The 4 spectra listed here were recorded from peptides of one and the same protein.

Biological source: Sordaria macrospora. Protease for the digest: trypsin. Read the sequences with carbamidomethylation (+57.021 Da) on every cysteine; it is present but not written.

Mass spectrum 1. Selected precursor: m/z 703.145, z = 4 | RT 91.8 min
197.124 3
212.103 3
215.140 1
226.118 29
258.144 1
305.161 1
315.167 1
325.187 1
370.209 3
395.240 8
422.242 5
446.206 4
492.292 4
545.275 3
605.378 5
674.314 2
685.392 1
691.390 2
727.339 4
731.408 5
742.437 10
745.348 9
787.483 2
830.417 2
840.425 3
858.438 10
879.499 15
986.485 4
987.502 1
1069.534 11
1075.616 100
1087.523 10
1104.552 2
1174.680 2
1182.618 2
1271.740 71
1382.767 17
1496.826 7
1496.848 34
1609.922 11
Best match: SGLGMVEAIQTILPQPVPVHHLGLFR, probability 0.99
Fragment ions:
492.292,y4
605.378,y5
742.437,y6
879.499,y7
1075.616,y9
1174.680,y10
1271.740,y11
1496.848,y13
1609.922,y14
258.144,b3
315.167,b4
446.206,b5
545.275,b6
674.314,b7
745.348,b8
858.438,b9
986.485,b10
305.161,y2-NH3
1382.767,y12-NH3
727.339,b8-H2O
840.425,b9-H2O
1069.534,b11-H2O
1182.618,b12-H2O
215.140,int TI
226.118,int PQ
325.187,int QPV
422.242,int PQPV

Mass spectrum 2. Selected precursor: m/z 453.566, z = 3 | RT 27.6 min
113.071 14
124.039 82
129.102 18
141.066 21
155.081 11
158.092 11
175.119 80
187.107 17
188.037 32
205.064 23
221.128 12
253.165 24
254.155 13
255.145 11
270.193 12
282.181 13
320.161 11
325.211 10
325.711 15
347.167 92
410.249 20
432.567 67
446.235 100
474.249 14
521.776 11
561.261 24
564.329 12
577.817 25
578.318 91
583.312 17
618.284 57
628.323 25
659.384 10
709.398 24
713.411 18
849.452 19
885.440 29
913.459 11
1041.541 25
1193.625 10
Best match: GM(+15.99)LRPGLGDVGDR, probability 0.99
Fragment ions:
175.119,y1
347.167,y3
446.235,y4
561.261,y5
618.284,y6
885.440,y9
1041.541,y10
577.817,y11++
205.064,b2
474.249,b4
628.323,b6
913.459,b9
158.092,y1-NH3
141.066,b2-CH4SO
410.249,b4-CH4SO
564.329,b6-CH4SO
849.452,b9-CH4SO
155.081,int PG
270.193,int LR

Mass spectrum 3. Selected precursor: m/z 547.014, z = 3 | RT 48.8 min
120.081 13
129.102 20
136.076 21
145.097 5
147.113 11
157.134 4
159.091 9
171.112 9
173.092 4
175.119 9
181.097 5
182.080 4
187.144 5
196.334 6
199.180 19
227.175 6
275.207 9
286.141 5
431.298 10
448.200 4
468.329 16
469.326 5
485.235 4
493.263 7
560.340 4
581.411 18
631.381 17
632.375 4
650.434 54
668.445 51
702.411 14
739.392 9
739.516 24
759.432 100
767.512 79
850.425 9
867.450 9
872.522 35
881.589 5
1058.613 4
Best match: RVIVLSVLGAAEGVKK, probability 0.99
Fragment ions:
147.113,y1
275.207,y2
431.298,y4
560.340,y5
631.381,y6
702.411,y7
759.432,y8
872.522,y9
1058.613,y11
468.329,b4
581.411,b5
668.445,b6
767.512,b7
129.102,y1-H2O
120.081,b2-NH3++
650.434,b6-H2O
739.516,a7
171.112,int LG
286.141,int EGV

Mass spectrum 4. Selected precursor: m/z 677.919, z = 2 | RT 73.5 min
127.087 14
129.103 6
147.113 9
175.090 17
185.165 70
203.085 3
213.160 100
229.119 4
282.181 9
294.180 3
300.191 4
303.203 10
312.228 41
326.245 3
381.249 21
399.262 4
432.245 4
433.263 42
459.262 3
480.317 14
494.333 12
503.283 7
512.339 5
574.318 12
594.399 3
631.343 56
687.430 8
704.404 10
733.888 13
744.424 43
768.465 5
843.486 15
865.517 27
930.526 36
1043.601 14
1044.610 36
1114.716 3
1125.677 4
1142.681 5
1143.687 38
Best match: VIVLSVLGAAEGVK, probability 0.99
Fragment ions:
147.113,y1
303.203,y3
432.245,y4
503.283,y5
574.318,y6
631.343,y7
744.424,y8
843.486,y9
930.526,y10
1043.601,y11
1142.681,y12
213.160,b2
312.228,b3
512.339,b5
129.103,y1-H2O
494.333,b5-H2O
185.165,a2
282.181,int VLS-H2O
300.191,int VLS
326.245,int IVL
399.262,int VLSV

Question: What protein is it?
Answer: uracil phosphoribosyltransferase (SMACR_00078, A0A8S8ZHV5).

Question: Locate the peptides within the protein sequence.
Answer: SGLGMVEAIQTILPQPVPVHHLGLFR (87-112), RVIVLSVLGAAEGVKK (169-184), VIVLSVLGAAEGVK (170-183), GMLRPGLGDVGDR (208-220).

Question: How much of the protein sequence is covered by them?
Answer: Coverage by residue: 55 of 227 (24%).